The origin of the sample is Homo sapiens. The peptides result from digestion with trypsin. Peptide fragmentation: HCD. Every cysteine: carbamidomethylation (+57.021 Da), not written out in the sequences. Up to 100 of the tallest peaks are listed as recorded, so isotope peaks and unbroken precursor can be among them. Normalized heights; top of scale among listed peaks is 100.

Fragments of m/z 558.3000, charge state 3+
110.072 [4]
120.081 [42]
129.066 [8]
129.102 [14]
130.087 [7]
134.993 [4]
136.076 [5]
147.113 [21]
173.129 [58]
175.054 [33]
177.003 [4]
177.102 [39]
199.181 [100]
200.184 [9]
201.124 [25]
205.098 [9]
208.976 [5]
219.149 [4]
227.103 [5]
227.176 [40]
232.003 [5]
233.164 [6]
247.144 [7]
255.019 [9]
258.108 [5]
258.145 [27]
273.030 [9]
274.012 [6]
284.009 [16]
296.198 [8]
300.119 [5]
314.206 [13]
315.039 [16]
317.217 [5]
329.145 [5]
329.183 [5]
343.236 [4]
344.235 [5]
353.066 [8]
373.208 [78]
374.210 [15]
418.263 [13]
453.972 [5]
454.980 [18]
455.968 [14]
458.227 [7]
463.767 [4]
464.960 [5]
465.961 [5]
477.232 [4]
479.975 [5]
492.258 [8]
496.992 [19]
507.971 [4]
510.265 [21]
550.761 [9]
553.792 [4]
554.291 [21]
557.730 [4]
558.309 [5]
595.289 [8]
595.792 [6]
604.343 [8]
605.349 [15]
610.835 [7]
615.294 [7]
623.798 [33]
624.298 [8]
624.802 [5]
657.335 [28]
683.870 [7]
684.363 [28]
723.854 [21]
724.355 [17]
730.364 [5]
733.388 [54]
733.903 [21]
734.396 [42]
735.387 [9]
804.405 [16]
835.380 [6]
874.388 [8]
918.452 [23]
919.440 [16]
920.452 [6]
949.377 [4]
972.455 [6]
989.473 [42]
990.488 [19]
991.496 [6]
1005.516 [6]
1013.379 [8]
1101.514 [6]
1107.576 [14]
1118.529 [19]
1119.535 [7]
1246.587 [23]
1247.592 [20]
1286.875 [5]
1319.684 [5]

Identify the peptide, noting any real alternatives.
LLSLGAQ[+0.9840]ANFFHPEK
Probability: 0.85
Other possibilities: LLSLGAQAN[+0.9840]FFHPEK, probability 0.05

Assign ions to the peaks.
mz,ion
110.072,H immonium
120.081,F immonium
129.066,internal-GA
129.102,y_1-H2O
130.087,y_1-NH3
147.113,y_1
173.129,internal-LS-CO
199.181,a_2
200.184,a_2 isotope
201.124,internal-LS
227.103,internal-PE
227.176,b_2
258.108,internal-GAQ[+0.9840]
258.145,y_2-H2O
296.198,b_3-H2O
314.206,b_3
329.145,internal-GAQ[+0.9840]A
329.183,internal-SLGA
373.208,y_3
374.210,y_3 isotope
492.258,y_4-H2O
510.265,y_4
550.761,y_9-H2O^2+
595.289,y_10^2+
595.792,y_10^2+ isotope
623.798,y_11^2+
624.298,y_11^2+ isotope
624.802,y_11^2+ 2nd isotope
657.335,y_5
723.854,y_13^2+
724.355,y_13^2+ isotope
804.405,y_6
918.452,y_7
972.455,y_8-NH3
989.473,y_8
1101.514,y_9-NH3
1118.529,y_9
1119.535,y_9 isotope
1246.587,y_11
1247.592,y_11 isotope

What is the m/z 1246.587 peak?
Ion: y_11. m/z: 1246.587. Corresponds to the last 11 residues (GAQANFFHPEK), charge 1+.

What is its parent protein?
ARF GTPase-activating protein GIT1 (GIT1, Q9Y2X7), residues 152 to 166; it is shared, with other genes numbering 1.